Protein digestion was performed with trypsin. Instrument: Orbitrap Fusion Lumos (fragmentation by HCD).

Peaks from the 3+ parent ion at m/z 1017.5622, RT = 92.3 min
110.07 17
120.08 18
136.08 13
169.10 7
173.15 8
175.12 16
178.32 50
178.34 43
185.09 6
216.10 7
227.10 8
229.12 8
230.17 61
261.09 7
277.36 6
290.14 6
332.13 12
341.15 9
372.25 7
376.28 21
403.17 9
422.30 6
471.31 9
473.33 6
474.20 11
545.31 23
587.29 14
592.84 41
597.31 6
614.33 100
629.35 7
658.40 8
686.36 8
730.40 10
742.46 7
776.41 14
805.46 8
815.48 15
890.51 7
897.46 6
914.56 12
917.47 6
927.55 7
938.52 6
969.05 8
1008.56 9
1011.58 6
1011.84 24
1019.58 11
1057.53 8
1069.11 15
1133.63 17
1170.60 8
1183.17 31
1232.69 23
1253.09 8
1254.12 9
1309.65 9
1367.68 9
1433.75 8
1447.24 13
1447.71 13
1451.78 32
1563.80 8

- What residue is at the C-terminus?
  The residue is arginine (R).

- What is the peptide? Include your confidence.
  AAMEALVVEVTK[TMT6plex]QPAIISQLDPVNER (almost certain)

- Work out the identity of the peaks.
  175.12 is y1, 614.33 is y5, 1057.53 is y9, 1170.60 is y10, 1451.78 is y13, 969.05 is y15^2+, 1019.58 is y16^2+, 1069.11 is y17^2+, 1133.63 is y18^2+, 1183.17 is y19^2+, 1232.69 is y20^2+, 403.17 is b4, 474.20 is b5, 587.29 is b6, 686.36 is b7, 597.31 is y5-17, 1433.75 is y13-18, 1011.58 is prec-18^3+, 332.13 is AME internal, 230.17 is cleaved tag

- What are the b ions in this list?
  b4, b5, b6 and b7.

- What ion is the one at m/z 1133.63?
  What appears at m/z 1133.63 is y18^2+, namely the last 18 residues (EVTKQPAIISQLDPVNER), charge 2+.

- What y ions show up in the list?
  y1, y5, y9, y10, y13, y15, y16, y17, y18, y19 and y20.